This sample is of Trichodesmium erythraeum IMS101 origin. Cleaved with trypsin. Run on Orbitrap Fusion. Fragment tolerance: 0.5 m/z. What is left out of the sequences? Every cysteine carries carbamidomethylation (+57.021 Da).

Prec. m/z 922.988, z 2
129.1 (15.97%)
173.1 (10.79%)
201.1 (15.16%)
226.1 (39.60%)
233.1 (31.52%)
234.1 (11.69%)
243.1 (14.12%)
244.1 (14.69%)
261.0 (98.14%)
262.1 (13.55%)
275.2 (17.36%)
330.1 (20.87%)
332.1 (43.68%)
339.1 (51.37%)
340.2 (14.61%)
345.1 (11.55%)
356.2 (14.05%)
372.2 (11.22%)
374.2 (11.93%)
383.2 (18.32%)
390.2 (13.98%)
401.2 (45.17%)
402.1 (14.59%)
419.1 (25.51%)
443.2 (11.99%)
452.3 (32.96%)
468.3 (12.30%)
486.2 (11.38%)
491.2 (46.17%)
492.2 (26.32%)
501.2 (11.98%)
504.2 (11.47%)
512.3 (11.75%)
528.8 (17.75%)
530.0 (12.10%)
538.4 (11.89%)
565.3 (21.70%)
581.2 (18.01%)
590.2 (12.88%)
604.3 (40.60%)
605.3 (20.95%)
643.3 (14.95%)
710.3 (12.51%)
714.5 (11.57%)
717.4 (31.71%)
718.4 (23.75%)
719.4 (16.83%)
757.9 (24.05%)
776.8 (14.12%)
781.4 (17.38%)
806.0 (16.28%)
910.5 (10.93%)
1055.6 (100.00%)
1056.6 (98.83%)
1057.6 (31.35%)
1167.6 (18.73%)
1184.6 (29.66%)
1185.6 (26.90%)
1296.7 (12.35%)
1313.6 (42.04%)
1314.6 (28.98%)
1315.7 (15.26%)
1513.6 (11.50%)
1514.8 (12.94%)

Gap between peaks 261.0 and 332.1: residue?
The spacing of 71.1 matches alanine (A), whose residue mass is 71.0.

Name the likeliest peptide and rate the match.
{"MEASLEEPQILITDKK": "99%"}

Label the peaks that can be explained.
- y1-18, 129.1
- a2, 233.1
- b2-18, 243.1
- b2, 261.0
- y2, 275.2
- b3, 332.1
- y3-18, 372.2
- y3, 390.2
- b4-18, 401.2
- b4-18 isotope, 402.1
- b4, 419.1
- y4, 491.2
- a5, 504.2
- y9^2, 528.8
- y5, 604.3
- y5 isotope, 605.3
- b6-18, 643.3
- y6, 717.4
- y13^2, 757.9
- y9, 1055.6
- y10, 1184.6
- y10 isotope, 1185.6
- y11-17, 1296.7
- y11, 1313.6
- y11 isotope, 1314.6

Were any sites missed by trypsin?
Missed cleavage count: 1; located after K15.

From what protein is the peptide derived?
Chaperonin GroEL 2 (groEL2, Q10WQ4), residues 210 to 225.

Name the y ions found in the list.
y2, y3, y4, y5, y6, y9, y10, y11 and y13.

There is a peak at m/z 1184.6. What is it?
m/z 1184.6 is due to y10, that is, the last 10 residues (EPQILITDKK), charge 1+.